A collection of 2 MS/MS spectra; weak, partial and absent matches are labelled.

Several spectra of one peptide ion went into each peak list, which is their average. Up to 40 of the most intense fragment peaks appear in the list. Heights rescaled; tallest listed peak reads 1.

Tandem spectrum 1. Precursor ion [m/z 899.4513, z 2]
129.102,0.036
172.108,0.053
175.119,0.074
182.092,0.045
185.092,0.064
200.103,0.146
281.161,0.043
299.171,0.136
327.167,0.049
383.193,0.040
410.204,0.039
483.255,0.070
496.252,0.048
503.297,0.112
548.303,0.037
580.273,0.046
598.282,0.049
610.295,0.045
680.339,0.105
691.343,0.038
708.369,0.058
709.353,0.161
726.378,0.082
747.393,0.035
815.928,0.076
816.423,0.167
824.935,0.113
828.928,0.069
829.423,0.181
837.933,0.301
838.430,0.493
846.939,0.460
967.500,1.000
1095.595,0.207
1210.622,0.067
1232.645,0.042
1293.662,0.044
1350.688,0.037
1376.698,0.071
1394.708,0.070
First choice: QAVTM[Carbamidomethyl]DKPFLNAYSR
Estimated probability: 98%
Explained peaks:
- 175.12: y1
- 496.25: y4
- 610.30: y5
- 967.50: y8
- 1095.60: y9
- 548.30: y9^2
- 1210.62: y10
- 200.10: b2
- 299.17: b3
- 182.09: b2-H2O
- 281.16: b3-H2O
- 383.19: b4-NH3
- 172.11: a2

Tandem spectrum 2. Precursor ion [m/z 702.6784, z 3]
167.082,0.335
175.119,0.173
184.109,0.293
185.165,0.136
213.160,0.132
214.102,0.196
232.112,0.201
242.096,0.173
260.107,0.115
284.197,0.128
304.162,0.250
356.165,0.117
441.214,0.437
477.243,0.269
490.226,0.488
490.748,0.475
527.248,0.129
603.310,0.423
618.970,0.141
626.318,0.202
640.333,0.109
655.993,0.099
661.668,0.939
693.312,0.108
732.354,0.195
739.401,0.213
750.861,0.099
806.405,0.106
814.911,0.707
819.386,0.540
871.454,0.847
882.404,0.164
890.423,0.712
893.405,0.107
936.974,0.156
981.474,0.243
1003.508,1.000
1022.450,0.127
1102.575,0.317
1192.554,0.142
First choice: QMLGEEM[Carbamidomethyl]KVIASELGEER
Estimated probability: 50%
Competing matches: QMLGEEMK[Carbamidomethyl]VIASELGEER, probability 20%; QMLGE[Carbamidomethyl]EMKVIASELGEER, probability 15%; QMLGEE[Carbamidomethyl]MKVIASELGEER, probability 15%
Explained peaks (best match):
- 175.12: y1
- 304.16: y2
- 490.23: y4
- 603.31: y5
- 732.35: y6
- 819.39: y7
- 890.42: y8
- 1003.51: y9
- 1102.58: y10
- 260.11: b2
- 242.10: b2-H2O
- 356.17: b3-NH3
- 232.11: a2
- 185.17: int(VI-CO)
- 213.16: int(VI)
- 284.20: int(VIA)

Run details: Sampled organism(s): Escherichia coli. The experiment used HCD for fragmentation.